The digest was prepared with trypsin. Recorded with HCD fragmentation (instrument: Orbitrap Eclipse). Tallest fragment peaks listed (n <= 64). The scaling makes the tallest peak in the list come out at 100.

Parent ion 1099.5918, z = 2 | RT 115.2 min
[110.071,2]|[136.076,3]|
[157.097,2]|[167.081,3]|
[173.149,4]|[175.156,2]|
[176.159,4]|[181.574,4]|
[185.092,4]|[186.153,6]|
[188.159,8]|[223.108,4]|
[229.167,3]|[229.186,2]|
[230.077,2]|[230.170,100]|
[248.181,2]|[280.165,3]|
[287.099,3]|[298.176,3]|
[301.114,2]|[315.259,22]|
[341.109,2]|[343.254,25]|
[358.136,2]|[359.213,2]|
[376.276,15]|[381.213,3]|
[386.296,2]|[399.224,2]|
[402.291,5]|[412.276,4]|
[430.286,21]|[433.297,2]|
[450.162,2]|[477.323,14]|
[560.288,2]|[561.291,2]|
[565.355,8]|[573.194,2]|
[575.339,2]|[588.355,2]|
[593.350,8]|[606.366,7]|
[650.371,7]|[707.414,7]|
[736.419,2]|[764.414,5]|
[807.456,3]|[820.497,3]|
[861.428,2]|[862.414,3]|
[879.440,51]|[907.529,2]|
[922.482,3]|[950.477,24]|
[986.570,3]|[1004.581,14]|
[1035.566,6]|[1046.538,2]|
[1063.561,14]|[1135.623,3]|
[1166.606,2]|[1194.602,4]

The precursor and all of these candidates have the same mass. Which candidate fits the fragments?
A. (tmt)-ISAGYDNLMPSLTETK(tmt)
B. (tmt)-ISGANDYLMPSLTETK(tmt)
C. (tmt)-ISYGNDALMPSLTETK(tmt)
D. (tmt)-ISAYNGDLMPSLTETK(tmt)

C; (tmt)-ISYGNDALMPSLTETK(tmt).

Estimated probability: 99%
Peak identities:
m/z 230.170: tag ion
m/z 879.440: b6
m/z 343.254: b1
m/z 950.477: b7
m/z 315.259: a1
m/z 430.286: b2
m/z 376.276: y1
m/z 477.323: y2
m/z 1004.581: y7
m/z 1063.561: b8
m/z 565.355: a3
m/z 593.350: b3
m/z 707.414: y4
m/z 606.366: y3
m/z 650.371: b4
m/z 1035.566: a8
m/z 764.414: b5
m/z 402.291: a2
m/z 1194.602: b9
m/z 185.092: internal PS
m/z 412.276: b2-H2O
m/z 922.482: a7
m/z 820.497: y5
m/z 136.076: Y immonium
m/z 280.165: internal PSL-H2O
m/z 287.099: internal GND
m/z 986.570: y7-H2O
m/z 862.414: b6-NH3
m/z 1135.623: y8
m/z 298.176: internal PSL
m/z 167.081: internal PS-H2O
m/z 301.114: internal NDA
m/z 450.162: internal YGND
m/z 907.529: y6
m/z 736.419: a5
m/z 575.339: b3-H2O
m/z 399.224: internal PSLT
m/z 230.077: internal ND
m/z 861.428: b6-H2O
m/z 358.136: internal GNDA
m/z 1046.538: b8-NH3
m/z 588.355: y3-H2O
m/z 157.097: internal PS-CO
m/z 1166.606: a9